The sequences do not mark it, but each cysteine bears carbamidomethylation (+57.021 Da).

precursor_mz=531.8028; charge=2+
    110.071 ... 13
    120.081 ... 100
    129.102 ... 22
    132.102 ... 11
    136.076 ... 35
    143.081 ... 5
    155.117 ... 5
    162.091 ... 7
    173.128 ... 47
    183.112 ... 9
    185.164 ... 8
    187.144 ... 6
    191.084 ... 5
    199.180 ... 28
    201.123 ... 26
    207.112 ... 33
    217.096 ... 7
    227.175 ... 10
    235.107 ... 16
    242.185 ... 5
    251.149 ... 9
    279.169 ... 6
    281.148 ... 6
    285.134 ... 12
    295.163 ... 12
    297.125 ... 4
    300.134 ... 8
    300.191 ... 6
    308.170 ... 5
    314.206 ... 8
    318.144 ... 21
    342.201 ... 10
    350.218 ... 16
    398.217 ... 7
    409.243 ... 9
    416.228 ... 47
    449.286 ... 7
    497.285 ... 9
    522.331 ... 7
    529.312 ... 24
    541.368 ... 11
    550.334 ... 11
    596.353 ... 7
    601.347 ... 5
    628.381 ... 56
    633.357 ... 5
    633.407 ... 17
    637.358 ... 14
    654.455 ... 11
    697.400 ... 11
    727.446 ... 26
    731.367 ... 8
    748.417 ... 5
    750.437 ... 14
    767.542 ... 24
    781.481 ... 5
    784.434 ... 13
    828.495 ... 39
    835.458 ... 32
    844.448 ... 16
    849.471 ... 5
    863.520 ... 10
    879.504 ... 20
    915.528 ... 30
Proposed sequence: FSTVVIHFL (prob. 99%)
Molecular formula: C53H79N11O12; Calculated mass: 1061.5910 Da; Intensity explained: 58%; Bond coverage: 8 of 8; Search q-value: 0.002; Protein: 3-hydroxy-3-methylglutaryl-coenzyme A reductase (HMGCR, P04035); Residues: 106-114
Fragment matches: 110.07 is immonium H, 120.08 is immonium F, 132.10 is y(1), 173.13 is int(TV-CO), 183.11 is int(TV-H2O), 201.12 is int(TV), 207.11 is a(2), 217.10 is b(2)-H2O, 235.11 is b(2), 251.15 is int(IH), 279.17 is y(2), 285.13 is int(HF), 300.19 is int(TVV), 318.14 is b(3)-H2O, 350.22 is int(VIH), 398.22 is y(3)-H2O, 416.23 is y(3), 449.29 is int(VVIH), 497.29 is int(VIHF), 529.31 is y(4), 628.38 is y(5), 727.45 is y(6), 784.43 is b(7), 828.50 is y(7), 915.53 is y(8)

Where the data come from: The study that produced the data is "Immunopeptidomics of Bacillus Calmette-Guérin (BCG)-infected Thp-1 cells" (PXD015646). Sample conditions: organism: Homo sapiens infected with Mycobacterium bovis BCG; strain: THP-1; material: macrophage-like cells (PMA-differentiated); treatment: infection with BCG-GFP; extract: HLA class I-bound peptides (W6/32 immunoprecipitation); fraction: pooled even HPLC fractions. The spectra come from peptides that were not subjected to protease digestion. Measured on Orbitrap Fusion Lumos.